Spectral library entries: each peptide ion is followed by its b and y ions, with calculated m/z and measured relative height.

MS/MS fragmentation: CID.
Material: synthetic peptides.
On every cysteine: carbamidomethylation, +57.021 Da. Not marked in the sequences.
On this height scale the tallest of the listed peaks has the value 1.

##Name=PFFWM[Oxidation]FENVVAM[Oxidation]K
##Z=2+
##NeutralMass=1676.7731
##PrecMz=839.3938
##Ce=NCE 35
Peak: 245.128 / 0.11 b2
Peak: 294.148 / 0.13 y2
Peak: 339.186 / 0.09 y6^2
Peak: 365.185 / 0.59 y3
Peak: 392.197 / 0.35 b3
Peak: 464.254 / 0.57 y4
Peak: 477.242 / 0.07 y8^2
Peak: 563.322 / 0.20 y5
Peak: 578.276 / 0.28 b4
Peak: 643.799 / 0.15 y10^2
Peak: 677.365 / 0.39 y6
Peak: 717.333 / 0.43 y11^2
Peak: 725.312 / 0.48 b5
Peak: 790.867 / 0.33 y12^2
Peak: 806.408 / 0.59 y7
Peak: 872.380 / 0.22 b6
Peak: 953.476 / 1.00 y8
Peak: 1001.423 / 0.26 b7
Peak: 1100.511 / 0.63 y9
Peak: 1115.466 / 0.15 b8
Peak: 1214.534 / 0.65 b9
Peak: 1286.591 / 0.59 y10
Peak: 1313.602 / 0.59 b10
Peak: 1384.639 / 0.22 b11
Peak: 1433.659 / 0.33 y11
Peak: 1531.675 / 0.24 b12
Peak: 1580.728 / 0.02 y12

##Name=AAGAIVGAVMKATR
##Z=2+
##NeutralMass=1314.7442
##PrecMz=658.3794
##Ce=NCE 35
Peak: 200.103 / 0.03 b3
Peak: 271.140 / 0.13 b4
Peak: 276.167 / 0.02 y2
Peak: 347.204 / 0.06 y3
Peak: 384.224 / 0.14 b5
Peak: 417.237 / 0.05 y8^2
Peak: 466.771 / 0.12 y9^2
Peak: 475.299 / 0.07 y4
Peak: 483.293 / 0.07 b6
Peak: 485.281 / 0.01 b11^2
Peak: 520.800 / 0.01 b12^2
Peak: 523.313 / 0.20 y10^2
Peak: 540.314 / 0.04 b7
Peak: 558.832 / 0.05 y11^2
Peak: 571.324 / 0.05 b13^2
Peak: 587.342 / 0.27 y12^2
Peak: 606.339 / 0.17 y5
Peak: 611.351 / 0.06 b8
Peak: 622.861 / 0.06 y13^2
Peak: 705.408 / 0.19 y6
Peak: 710.420 / 0.05 b9
Peak: 776.445 / 0.17 y7
Peak: 833.466 / 1.00 y8
Peak: 841.460 / 0.03 b10
Peak: 932.535 / 0.71 y9
Peak: 969.555 / 0.01 b11
Peak: 1040.592 / 0.03 b12
Peak: 1045.619 / 0.13 y10
Peak: 1141.640 / 0.06 b13
Peak: 1173.677 / 0.02 y12

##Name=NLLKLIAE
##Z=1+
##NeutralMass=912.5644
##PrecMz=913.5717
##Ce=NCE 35
Peak: 341.218 / 0.22 b3
Peak: 469.313 / 0.08 b4
Peak: 573.361 / 0.11 y5
Peak: 582.397 / 0.47 b5
Peak: 686.445 / 0.07 y6
Peak: 695.481 / 1.00 b6
Peak: 766.519 / 0.70 b7

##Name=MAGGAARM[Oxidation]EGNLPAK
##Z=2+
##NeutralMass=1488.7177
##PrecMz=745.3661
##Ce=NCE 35
Peak: 218.150 / 0.01 y2
Peak: 315.203 / 0.52 y3
Peak: 428.287 / 0.07 y4
Peak: 531.726 / 0.06 b11^2
Peak: 542.330 / 0.03 y5
Peak: 551.787 / 0.02 y10^2
Peak: 587.306 / 0.03 y11^2
Peak: 588.268 / 0.12 b12^2
Peak: 599.351 / 0.20 y6
Peak: 615.303 / 0.09 b7
Peak: 636.795 / 0.05 b13^2
Peak: 644.327 / 0.13 y13^2
Peak: 672.313 / 0.06 b14^2
Peak: 679.846 / 0.06 y14^2
Peak: 728.394 / 0.18 y7
Peak: 762.339 / 0.02 b8
Peak: 875.429 / 0.02 y8
Peak: 891.381 / 0.18 b9
Peak: 948.403 / 0.02 b10
Peak: 1031.530 / 0.03 y9
Peak: 1062.446 / 0.14 b11
Peak: 1102.567 / 0.02 y10
Peak: 1175.530 / 1.00 b12
Peak: 1343.620 / 0.09 b14

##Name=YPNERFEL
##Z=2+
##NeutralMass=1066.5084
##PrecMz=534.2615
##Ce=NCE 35
Peak: 261.145 / 0.08 y2
Peak: 375.166 / 0.02 b3
Peak: 404.203 / 0.05 y6^2
Peak: 408.213 / 0.01 y3
Peak: 452.730 / 1.00 y7^2
Peak: 468.714 / 0.75 b7^2
Peak: 504.209 / 0.05 b4
Peak: 564.314 / 0.07 y4
Peak: 660.310 / 0.03 b5
Peak: 693.357 / 0.06 y5
Peak: 807.400 / 0.36 y6
Peak: 904.452 / 0.12 y7
Peak: 936.421 / 0.06 b7

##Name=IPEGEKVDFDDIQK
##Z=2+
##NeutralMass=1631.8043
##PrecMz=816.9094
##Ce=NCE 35
Peak: 275.171 / 0.03 y2
Peak: 340.187 / 0.03 b3
Peak: 388.255 / 0.15 y3
Peak: 397.208 / 0.01 b4
Peak: 503.282 / 0.26 y4
Peak: 508.258 / 0.01 b9^2
Peak: 526.251 / 0.10 b5
Peak: 554.288 / 0.02 y9^2
Peak: 565.772 / 0.02 b10^2
Peak: 618.309 / 0.06 y5
Peak: 623.285 / 0.10 b11^2
Peak: 647.320 / 0.15 y11^2
Peak: 654.346 / 0.14 b6
Peak: 679.827 / 0.04 b12^2
Peak: 711.841 / 0.13 y12^2
Peak: 743.857 / 0.04 b13^2
Peak: 753.414 / 0.14 b7
Peak: 760.367 / 1.00 y13^2
Peak: 765.378 / 0.31 y6
Peak: 868.441 / 0.20 b8
Peak: 880.405 / 0.27 y7
Peak: 979.473 / 0.26 y8
Peak: 1015.509 / 0.04 b9
Peak: 1107.568 / 0.14 y9
Peak: 1130.536 / 0.24 b10
Peak: 1236.611 / 0.01 y10
Peak: 1245.563 / 0.25 b11
Peak: 1293.632 / 0.15 y11
Peak: 1358.647 / 0.19 b12
Peak: 1422.675 / 0.06 y12
Peak: 1486.706 / 0.10 b13